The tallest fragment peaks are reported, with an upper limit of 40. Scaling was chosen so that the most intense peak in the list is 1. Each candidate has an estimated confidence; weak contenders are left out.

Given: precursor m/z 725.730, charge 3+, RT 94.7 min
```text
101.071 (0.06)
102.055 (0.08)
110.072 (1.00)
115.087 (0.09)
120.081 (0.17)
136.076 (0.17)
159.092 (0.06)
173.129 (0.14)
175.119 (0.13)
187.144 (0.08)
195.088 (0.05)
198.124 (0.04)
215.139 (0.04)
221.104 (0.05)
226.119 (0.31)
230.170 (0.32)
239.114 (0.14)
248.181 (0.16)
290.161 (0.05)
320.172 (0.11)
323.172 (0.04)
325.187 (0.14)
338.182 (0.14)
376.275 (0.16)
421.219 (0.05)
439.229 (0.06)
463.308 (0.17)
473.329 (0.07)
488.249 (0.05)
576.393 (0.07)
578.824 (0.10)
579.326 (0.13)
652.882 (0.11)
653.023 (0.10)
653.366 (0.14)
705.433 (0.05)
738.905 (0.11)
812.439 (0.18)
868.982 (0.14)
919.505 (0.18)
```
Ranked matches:
1) SLHTLFGDELC[Carbamidomethyl]K[TMT6plex]VASLR: 90%
PTMs: carbamidomethylation on C11 and a TMT 6/10/11-plex tag on K12
Elemental formula: C93[13C]4H160N25[15N]O28S
Monoisotopic mass: 2174.1721 Da
Backbone bonds with an ion: 6 of 16
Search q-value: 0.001
Protein: Albumin (ALB, P02769)
Position in protein: 89-105
Species: Bos taurus
Observed mass: 2174.168 Da
Stretches of unproven order: S1-H3, G7-D8, E9-L16
Annotation:
- E immonium, 102.055
- H immonium, 110.072
- F immonium, 120.081
- a2, 173.129
- y1, 175.119
- internal-TL-CO, 187.144
- internal-TL, 215.139
- internal-HT-H2O, 221.104
- whole tag, 230.170
- internal-HT, 239.114
- b3-H2O, 320.172
- b3, 338.182
- b4-H2O, 421.219
- b4, 439.229
- y9²⁺, 652.882
- y11²⁺, 738.905
- y12²⁺, 812.439
- y13²⁺, 868.982
- y14²⁺, 919.505

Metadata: The sample material stems from Bos taurus. Proteolysis: trypsin. Mass spectrometer used: Q Exactive.